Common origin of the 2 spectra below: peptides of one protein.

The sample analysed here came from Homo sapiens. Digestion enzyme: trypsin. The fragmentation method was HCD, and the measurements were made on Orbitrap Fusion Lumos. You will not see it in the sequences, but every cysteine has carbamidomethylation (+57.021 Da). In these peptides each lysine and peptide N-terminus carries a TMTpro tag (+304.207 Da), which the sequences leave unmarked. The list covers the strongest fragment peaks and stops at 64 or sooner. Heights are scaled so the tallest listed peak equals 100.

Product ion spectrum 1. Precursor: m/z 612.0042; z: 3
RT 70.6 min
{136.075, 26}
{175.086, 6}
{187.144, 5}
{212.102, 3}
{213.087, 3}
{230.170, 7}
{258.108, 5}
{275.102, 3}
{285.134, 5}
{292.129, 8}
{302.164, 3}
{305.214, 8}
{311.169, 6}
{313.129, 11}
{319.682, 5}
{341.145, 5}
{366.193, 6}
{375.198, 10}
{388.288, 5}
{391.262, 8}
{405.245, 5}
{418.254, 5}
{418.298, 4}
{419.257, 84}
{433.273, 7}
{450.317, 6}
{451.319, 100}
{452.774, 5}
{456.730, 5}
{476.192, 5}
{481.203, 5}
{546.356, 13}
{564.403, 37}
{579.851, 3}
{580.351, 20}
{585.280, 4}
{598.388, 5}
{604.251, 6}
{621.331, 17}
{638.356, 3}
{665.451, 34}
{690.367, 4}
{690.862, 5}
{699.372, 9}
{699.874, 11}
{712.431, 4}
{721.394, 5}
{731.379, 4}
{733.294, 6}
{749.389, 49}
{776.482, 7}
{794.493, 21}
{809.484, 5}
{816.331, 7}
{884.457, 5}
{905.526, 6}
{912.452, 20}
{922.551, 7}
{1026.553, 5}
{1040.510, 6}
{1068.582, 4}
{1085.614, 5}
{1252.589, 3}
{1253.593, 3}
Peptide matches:
1. NW(+15.99)QYQETIK: 0.90
Ion assignments: 451.319 y(1) | 564.403 y(2) | 665.451 y(3) | 794.493 y(4) | 922.551 y(5) | 1085.614 y(6) | 419.257 b(1) | 621.331 b(2) | 749.389 b(3) | 912.452 b(4) | 1040.510 b(5) | 776.482 y(4)-H2O | 905.526 y(5)-NH3 | 452.774 y(5)-H2O(2+) | 1068.582 y(6)-NH3 | 699.372 y(8)-H2O(2+) | 731.379 b(3)-H2O | 1252.589 b(7)-H2O | 391.262 a(1) | 721.394 a(3) | 884.457 a(4) | 258.108 int(QE) | 292.129 int(QY) | 136.075 imm(Y) | 305.214 whole tag | 699.874 y(8)-H2O(2+) iso1 | 1253.593 b(7)-H2O iso1

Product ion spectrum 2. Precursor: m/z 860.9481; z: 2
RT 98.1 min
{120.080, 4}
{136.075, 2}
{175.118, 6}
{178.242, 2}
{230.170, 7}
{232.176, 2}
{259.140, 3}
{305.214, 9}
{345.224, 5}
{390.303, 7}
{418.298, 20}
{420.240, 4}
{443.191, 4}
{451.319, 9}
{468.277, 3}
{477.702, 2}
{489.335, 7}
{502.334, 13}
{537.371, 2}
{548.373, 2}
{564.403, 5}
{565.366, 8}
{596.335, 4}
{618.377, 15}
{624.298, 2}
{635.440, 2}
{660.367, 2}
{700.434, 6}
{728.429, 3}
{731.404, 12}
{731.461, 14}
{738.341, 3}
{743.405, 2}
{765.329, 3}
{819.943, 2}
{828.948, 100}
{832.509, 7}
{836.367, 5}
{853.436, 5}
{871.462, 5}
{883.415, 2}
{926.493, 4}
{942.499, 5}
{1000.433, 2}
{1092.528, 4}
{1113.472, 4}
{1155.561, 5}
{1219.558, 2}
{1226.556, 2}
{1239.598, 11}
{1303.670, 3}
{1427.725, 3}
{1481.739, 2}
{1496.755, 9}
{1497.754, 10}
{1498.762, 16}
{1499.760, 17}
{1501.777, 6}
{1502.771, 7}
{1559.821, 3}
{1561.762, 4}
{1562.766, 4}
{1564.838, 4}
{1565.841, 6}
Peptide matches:
1. LFYM(+15.99)DNDLITR: 0.99
Ion assignments: 175.118 y(1) | 502.334 y(4) | 731.404 y(6) | 418.298 b(1) | 565.366 b(2) | 728.429 b(3) | 1219.558 b(7) | 259.140 y(2)-NH3 | 1092.528 y(9)-CH4SO | 1239.598 y(10)-CH4SO | 926.493 b(5)-CH4SO | 1155.561 b(7)-CH4SO | 1427.725 b(9)-H2O | 390.303 a(1) | 537.371 a(2) | 700.434 a(3) | 828.948 precursor-CH4SO(2+) | 120.080 imm(F) | 136.075 imm(Y) | 305.214 whole tag

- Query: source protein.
  26S proteasome non-ATPase regulatory subunit 6 (PSMD6, Q15008).

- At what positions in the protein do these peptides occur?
  LFYMDNDLITR (149-159), NWQYQETIK (363-371).

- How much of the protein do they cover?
  Coverage 5% (20/389 residues).